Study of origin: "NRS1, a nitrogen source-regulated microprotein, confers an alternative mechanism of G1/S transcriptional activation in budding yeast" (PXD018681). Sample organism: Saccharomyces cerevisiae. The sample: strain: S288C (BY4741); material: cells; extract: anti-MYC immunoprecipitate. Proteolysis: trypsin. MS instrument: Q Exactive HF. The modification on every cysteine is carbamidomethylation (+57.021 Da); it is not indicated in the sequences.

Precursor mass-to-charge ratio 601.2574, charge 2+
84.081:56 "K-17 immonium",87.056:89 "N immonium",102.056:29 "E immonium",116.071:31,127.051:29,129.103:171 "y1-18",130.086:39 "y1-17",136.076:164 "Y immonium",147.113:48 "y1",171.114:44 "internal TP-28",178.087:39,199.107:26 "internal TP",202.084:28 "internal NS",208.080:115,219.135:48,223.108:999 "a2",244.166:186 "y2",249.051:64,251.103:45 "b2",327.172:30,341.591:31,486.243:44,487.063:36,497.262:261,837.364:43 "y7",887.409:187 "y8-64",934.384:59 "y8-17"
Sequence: SYNSEM[Oxidation]ETPK
How sure: high, 90%
Monoisotopic mass: 1200.4969 Da
Precursor mass error: +2.8 ppm
Backbone bonds with an ion: 4 of 9
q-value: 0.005
From protein: F-actin capping regulator BSP1 (BSP1, Q06604)
Position in protein: 265-274
Taxon: Saccharomyces cerevisiae
Measured neutral mass: 1200.500 Da
Stretches of unproven order: S1-Y2, S4-T8